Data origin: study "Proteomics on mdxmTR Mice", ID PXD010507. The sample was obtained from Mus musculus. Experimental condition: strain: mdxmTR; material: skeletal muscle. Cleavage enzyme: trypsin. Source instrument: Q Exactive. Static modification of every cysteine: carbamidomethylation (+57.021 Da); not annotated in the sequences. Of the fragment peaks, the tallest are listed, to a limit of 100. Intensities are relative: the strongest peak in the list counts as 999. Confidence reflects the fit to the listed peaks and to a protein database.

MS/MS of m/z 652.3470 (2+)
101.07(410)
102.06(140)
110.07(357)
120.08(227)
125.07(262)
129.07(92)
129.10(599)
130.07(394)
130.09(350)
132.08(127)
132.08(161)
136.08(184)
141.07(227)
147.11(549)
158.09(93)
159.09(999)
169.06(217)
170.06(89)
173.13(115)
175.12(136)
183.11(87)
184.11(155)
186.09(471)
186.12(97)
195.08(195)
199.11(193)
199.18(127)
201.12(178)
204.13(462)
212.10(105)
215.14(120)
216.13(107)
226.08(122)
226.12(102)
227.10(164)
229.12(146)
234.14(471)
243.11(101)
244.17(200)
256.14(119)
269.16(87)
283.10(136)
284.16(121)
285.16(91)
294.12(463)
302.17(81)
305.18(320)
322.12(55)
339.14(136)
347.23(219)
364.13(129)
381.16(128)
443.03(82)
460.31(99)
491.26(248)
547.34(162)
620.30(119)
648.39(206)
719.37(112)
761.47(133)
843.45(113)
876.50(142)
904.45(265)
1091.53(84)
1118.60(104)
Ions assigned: 101.07 [imm(Q)], 129.10 [y1-H2O], 130.09 [y1-NH3], 147.11 [y1], 158.09 [a2], 169.06 [b2-NH3], 186.09 [b2], 216.13 [y2-H2O], 234.14 [y2], 283.10 [b3-NH3], 284.16 [int. LTS-H2O], 302.17 [int. LTS], 347.23 [y3], 460.31 [y4], 547.34 [y5], 648.39 [y6], 761.47 [y7], 876.50 [y8], 1118.60 [y10]
Suggested sequence: ANNQDLTSLLSK
Probability correct: 99%
Lower-ranked matches: none found
Elemental formula: C54H94N16O21; Monoisotopic mass: 1302.6779 Da; Precursor mass error: +1.2 ppm; Explained intensity: 35%; Bond coverage: 9 of 11; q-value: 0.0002; Protein: Protein phosphatase 1 regulatory subunit 3A (Ppp1r3a, Q99MR9); Residues whose order the peaks leave open: A1-N2, N3-Q4
Likely co-fragmented peptide: NPWGQVEWTGK, charge 2, m/z 651.32; its peaks: 204.13 [y2], 212.10 [b2], 305.18 [y3], 491.26 [y4], 620.30 [y5], 719.37 [y6], 904.45 [y8]